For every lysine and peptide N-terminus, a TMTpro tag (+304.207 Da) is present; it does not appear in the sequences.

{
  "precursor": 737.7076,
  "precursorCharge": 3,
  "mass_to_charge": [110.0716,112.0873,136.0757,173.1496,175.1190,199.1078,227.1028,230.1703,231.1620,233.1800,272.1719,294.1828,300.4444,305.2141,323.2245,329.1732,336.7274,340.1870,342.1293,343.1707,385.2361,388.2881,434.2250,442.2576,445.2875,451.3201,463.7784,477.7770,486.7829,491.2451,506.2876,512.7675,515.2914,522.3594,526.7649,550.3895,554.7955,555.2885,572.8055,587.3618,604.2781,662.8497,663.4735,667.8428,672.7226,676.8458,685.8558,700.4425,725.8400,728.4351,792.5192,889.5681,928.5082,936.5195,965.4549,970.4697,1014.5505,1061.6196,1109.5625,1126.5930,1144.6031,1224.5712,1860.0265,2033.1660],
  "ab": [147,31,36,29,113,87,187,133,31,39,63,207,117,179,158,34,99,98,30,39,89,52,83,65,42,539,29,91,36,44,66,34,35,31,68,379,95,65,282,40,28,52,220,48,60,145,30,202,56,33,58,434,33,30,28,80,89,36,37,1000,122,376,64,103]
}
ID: RGS[Phospho]LS[Phospho]NAGDPEIVK
Estimated probability: 99%
Formula: C76[13C]14H155N21[15N]4O34P2 | Calculated monoisotopic mass: 2210.0995 Da | Precursor error: +0.7 ppm | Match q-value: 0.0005 | From protein: Nardilysin (NRDC, O43847) | Species: Homo sapiens | Measured neutral mass: 2210.101 Da | Order taken from the database: G2-S3, L4-A7, G8-D9
Peak annotations:
Imm-R-NH3 112.0873
b(1)++ 231.1620
b(3)-H3PO4++ 294.1828
tag ion 305.2141
internal PEI 340.1870
internal DPE 342.1293
b(3)++ 343.1707
b(5)-H3PO4++ 434.2250
y(5)++ 445.2875
y(1) 451.3201
b(6)-H3PO4++ 491.2451
b(7)-H3PO4++ 526.7649
y(2) 550.3895
b(3)-H3PO4 587.3618
y(3) 663.4735
b(4)-H3PO4 700.4425
b(11)-H3PO4++ 725.8400
y(4) 792.5192
y(5) 889.5681
y(7) 1061.6196
b(9)-H3PO4 1224.5712

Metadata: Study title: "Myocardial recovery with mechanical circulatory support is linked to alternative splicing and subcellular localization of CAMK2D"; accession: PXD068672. Species of origin: Homo sapiens. Digestion: trypsin. Source instrument: Q Exactive HF-X. The peak lists were processed by MaxQuant, which moves fragments of known charge to their 1+ m/z.